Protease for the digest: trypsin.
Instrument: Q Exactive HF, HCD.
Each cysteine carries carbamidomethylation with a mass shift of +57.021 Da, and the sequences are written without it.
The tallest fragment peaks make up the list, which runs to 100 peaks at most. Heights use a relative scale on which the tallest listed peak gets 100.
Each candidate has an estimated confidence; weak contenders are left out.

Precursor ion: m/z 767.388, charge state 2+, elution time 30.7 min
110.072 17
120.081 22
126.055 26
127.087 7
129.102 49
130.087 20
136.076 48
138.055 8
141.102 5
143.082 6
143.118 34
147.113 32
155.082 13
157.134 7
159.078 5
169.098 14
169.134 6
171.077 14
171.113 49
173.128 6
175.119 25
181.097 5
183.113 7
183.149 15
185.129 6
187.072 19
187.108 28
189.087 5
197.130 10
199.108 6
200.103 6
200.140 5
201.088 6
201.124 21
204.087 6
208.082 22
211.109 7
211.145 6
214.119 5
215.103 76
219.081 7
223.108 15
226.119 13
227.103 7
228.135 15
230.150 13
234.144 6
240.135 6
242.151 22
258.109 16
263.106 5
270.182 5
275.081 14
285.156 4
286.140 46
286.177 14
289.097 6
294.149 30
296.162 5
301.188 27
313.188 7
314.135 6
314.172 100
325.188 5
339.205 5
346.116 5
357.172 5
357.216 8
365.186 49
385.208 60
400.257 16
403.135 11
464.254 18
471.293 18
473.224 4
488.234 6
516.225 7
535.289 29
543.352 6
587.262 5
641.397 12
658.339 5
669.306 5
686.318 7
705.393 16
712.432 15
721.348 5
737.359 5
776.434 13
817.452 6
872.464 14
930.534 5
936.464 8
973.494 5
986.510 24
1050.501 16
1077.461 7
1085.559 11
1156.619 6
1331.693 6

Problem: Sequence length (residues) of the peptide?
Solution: Residue count: 15.

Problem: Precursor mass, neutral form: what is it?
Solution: The value is 1532.761 Da, the product of (m/z − 1.00728) and 2.

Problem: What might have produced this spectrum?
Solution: VDVAVNCAGIAVAM[Oxidation]K, 99%

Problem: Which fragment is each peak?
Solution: 129.10 [y1-H2O], 130.09 [y1-NH3], 147.11 [y1], 187.11 [a2], 215.10 [b2], 230.15 [y2-CH4SO], 242.15 [int(AGI)], 270.18 [int(VAV)], 285.16 [int(AVN)], 286.14 [int(DVA)], 286.18 [a3], 289.10 [int(CAG)], 294.15 [y2], 296.16 [b3-H2O], 301.19 [y3-CH4SO], 313.19 [int(AGIA)], 314.17 [b3], 346.12 [int(NCA)], 357.22 [a4], 365.19 [y3], 385.21 [b4], 400.26 [y4-CH4SO], 464.25 [y4], 471.29 [y5-CH4SO], 535.29 [y5], 641.40 [y7-CH4SO], 705.39 [y7], 712.43 [y8-CH4SO], 776.43 [y8], 872.46 [y9-CH4SO], 936.46 [y9], 986.51 [y10-CH4SO], 1050.50 [y10], 1156.62 [y12-CH4SO]

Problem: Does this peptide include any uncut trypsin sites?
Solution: None present.

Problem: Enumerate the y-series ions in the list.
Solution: y1, y2, y3, y4, y5, y7, y8, y9 and y10.